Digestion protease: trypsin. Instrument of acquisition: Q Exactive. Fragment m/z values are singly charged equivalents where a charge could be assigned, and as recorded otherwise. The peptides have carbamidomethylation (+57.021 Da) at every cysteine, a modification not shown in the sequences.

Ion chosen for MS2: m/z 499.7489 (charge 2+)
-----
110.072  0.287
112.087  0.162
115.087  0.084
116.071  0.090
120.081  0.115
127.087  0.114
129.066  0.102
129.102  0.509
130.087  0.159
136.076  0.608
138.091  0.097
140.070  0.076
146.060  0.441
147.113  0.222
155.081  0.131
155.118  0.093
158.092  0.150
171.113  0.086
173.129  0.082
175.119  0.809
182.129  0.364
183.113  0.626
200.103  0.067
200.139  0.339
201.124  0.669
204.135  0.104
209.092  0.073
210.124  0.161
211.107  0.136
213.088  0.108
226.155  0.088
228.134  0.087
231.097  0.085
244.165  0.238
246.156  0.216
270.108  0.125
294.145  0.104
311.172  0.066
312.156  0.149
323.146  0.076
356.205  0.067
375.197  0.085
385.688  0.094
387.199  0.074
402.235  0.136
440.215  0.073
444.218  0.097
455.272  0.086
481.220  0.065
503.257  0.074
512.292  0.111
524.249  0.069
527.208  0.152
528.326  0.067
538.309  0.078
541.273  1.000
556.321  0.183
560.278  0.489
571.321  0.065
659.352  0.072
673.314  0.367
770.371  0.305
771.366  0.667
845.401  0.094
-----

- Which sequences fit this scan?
  * QVTEPGPDR [99%]

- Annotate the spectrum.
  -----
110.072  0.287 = unassigned
112.087  0.162 = immonium R-NH3
115.087  0.084 = unassigned
116.071  0.090 = unassigned
120.081  0.115 = unassigned
127.087  0.114 = unassigned
129.066  0.102 = unassigned
129.102  0.509 = unassigned
130.087  0.159 = unassigned
136.076  0.608 = unassigned
138.091  0.097 = unassigned
140.070  0.076 = unassigned
146.060  0.441 = unassigned
147.113  0.222 = unassigned
155.081  0.131 = unassigned
155.118  0.093 = unassigned
158.092  0.150 = y1-NH3
171.113  0.086 = unassigned
173.129  0.082 = unassigned
175.119  0.809 = y1
182.129  0.364 = unassigned
183.113  0.626 = unassigned
200.103  0.067 = unassigned
200.139  0.339 = a2
201.124  0.669 = unassigned
204.135  0.104 = unassigned
209.092  0.073 = unassigned
210.124  0.161 = b2-H2O
211.107  0.136 = b2-NH3
213.088  0.108 = unassigned
226.155  0.088 = unassigned
228.134  0.087 = b2
231.097  0.085 = unassigned
244.165  0.238 = unassigned
246.156  0.216 = unassigned
270.108  0.125 = int GPD
294.145  0.104 = unassigned
311.172  0.066 = b3-H2O
312.156  0.149 = b3-NH3
323.146  0.076 = unassigned
356.205  0.067 = unassigned
375.197  0.085 = unassigned
385.688  0.094 = unassigned
387.199  0.074 = y3
402.235  0.136 = unassigned
440.215  0.073 = b4-H2O
444.218  0.097 = y4
455.272  0.086 = unassigned
481.220  0.065 = unassigned
503.257  0.074 = unassigned
512.292  0.111 = unassigned
524.249  0.069 = y5-NH3
527.208  0.152 = unassigned
528.326  0.067 = unassigned
538.309  0.078 = unassigned
541.273  1.000 = y5
556.321  0.183 = unassigned
560.278  0.489 = unassigned
571.321  0.065 = unassigned
659.352  0.072 = unassigned
673.314  0.367 = unassigned
770.371  0.305 = unassigned
771.366  0.667 = y7
845.401  0.094 = unassigned
-----

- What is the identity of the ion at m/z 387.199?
  m/z 387.199 = y3; the last 3 residues (PDR), charge 1+.

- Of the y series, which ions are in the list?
  y1, y3, y4, y5 and y7.

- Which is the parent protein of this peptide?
  Nitrate import ATP-binding protein NrtC (nrtC, P38045), residues 72 to 80.